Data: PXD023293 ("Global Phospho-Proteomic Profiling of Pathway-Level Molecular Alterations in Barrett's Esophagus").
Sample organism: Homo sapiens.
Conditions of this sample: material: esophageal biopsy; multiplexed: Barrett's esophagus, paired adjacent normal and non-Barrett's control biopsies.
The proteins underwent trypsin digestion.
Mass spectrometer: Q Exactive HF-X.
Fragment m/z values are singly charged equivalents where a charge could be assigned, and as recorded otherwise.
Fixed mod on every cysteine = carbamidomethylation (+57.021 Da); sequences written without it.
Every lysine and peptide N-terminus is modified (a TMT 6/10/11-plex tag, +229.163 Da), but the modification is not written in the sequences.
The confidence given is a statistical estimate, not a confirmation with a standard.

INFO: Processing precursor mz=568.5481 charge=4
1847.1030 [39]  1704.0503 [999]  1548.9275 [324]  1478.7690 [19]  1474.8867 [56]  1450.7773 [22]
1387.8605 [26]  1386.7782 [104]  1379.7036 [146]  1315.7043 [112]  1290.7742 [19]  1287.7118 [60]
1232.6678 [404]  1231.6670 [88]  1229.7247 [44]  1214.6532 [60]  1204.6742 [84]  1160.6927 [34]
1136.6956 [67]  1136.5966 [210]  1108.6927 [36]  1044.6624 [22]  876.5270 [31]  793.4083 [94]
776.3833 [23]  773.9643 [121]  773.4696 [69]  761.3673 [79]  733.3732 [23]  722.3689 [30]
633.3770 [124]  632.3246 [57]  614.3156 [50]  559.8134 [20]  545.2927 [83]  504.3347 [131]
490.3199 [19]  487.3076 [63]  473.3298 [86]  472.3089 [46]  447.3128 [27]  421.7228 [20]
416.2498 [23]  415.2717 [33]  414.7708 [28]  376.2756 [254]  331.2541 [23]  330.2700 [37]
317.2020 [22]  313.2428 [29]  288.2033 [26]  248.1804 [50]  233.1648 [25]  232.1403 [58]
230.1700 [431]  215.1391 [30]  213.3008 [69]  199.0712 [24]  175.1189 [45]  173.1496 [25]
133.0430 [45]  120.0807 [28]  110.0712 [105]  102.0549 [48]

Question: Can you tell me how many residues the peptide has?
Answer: A total of 12 residues.

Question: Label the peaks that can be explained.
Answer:
tag ion: 230.17
b6: 1232.67
y1: 376.28
b7: 1379.70
y2: 504.33
y3: 633.38
b7-64: 1315.70
y4: 793.41
a6: 1204.67
b2: 545.29
b4: 761.37
y2-17: 487.31
b6-18: 1214.65
b3: 632.32
b3-18: 614.32
immonium E: 102.05
immonium C(cam): 133.04
b1: 416.25
y4-17: 776.38
a4: 733.37
a8: 1450.78
b8: 1478.77

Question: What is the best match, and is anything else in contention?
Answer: WESENKM[+15.9949]VCEQK 99%

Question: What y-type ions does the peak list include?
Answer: y1, y2, y3 and y4.